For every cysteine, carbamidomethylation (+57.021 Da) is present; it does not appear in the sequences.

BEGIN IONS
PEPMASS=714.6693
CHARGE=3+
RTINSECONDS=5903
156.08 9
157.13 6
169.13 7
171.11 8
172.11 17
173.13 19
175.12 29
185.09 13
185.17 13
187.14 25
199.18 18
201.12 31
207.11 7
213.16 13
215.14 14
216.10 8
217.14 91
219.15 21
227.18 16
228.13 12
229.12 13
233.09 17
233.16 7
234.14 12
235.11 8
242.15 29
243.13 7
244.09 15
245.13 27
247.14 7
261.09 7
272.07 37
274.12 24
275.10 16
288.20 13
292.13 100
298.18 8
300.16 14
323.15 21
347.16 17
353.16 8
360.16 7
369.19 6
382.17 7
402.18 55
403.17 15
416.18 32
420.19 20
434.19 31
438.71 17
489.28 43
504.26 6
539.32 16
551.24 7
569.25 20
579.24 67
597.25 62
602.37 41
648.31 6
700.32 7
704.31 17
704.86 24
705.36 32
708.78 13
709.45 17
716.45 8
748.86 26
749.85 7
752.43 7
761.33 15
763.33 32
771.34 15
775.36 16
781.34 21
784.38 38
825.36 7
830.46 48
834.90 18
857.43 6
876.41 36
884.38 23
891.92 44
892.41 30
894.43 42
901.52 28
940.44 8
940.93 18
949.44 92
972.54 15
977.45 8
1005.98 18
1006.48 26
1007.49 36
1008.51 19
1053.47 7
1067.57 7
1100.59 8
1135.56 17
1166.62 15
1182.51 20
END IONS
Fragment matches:
| m/z | ion |
|---|---|
| 175.12 | y1 |
| 288.20 | y2 |
| 489.28 | y4 |
| 602.37 | y5 |
| 830.46 | y7 |
| 901.52 | y8 |
| 972.54 | y9 |
| 1100.59 | y10 |
| 748.86 | y14 2+ |
| 784.38 | y15 2+ |
| 834.90 | y16 2+ |
| 891.92 | y17 2+ |
| 949.44 | y18 2+ |
| 1005.98 | y19 2+ |
| 245.13 | b2 |
| 360.16 | b3 |
| 775.36 | y15-H2O 2+ |
| 940.44 | y18-H2O 2+ |
| 940.93 | y18-NH3 2+ |
| 217.14 | a2 |
| 274.12 | int. AAM |
| 300.16 | int. ADL |
| 1006.48 | y19 2+ iso1 |
Likeliest peptide: MLDNTAAMGDQAADLLSNIR and a sodium ion in place of a proton (+21.982 Da), position not fixed by the fragments (good)
Protein: Uncharacterized protein (GL50803_007843, A8B4V8) | Location: 116-135 | Taxon: Giardia intestinalis

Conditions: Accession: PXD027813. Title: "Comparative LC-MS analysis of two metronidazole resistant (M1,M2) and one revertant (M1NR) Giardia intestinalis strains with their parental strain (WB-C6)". Sampled organism(s): Giardia lamblia ATCC 50803. Proteolysis was carried out with trypsin. Measured on Q Exactive Plus (HCD).